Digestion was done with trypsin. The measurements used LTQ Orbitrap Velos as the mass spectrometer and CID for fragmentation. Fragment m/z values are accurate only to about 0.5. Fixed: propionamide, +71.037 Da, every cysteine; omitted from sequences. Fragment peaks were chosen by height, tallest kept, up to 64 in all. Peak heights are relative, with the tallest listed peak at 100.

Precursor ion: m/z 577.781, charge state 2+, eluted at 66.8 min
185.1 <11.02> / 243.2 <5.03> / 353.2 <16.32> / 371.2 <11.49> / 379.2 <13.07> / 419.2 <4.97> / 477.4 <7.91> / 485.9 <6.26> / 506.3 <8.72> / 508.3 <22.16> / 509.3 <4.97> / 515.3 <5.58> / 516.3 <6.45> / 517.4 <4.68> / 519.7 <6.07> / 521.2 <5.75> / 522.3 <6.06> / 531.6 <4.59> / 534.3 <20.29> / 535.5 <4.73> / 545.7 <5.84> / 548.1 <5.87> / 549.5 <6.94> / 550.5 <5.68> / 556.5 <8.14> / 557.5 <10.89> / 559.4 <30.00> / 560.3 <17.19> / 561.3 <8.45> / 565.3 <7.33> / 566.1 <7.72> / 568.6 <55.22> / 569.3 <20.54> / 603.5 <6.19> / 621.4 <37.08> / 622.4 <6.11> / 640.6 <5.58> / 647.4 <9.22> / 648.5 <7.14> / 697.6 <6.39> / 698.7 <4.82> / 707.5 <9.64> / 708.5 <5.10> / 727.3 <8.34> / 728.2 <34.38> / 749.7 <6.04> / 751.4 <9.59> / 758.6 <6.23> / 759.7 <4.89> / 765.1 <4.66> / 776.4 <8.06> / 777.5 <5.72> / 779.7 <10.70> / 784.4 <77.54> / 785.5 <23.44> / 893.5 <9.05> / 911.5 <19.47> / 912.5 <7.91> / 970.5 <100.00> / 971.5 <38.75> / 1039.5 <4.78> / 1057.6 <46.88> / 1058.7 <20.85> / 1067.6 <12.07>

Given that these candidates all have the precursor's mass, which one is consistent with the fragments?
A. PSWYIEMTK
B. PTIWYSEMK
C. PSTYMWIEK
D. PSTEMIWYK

A, peptide PSWYIEMTK. A count of matched b and y ions gives 12 for A, 1 for B, 5 for C and 5 for D.

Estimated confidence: almost certain, 99%
Annotation: 185.1 b2, 353.2 b3-18, 371.2 b3, 379.2 y3, 485.9 y7^2, 506.3 a4, 508.3 y4, 509.3 y4+i, 516.3 b4-18, 534.3 b4, 535.5 b4+i, 568.6 prec-18^2, 603.5 y5-18, 621.4 y5, 622.4 y5+i, 647.4 b5, 776.4 b6, 784.4 y6, 785.5 y6+i, 970.5 y7, 971.5 y7+i, 1039.5 y8-18, 1057.6 y8, 1058.7 y8+i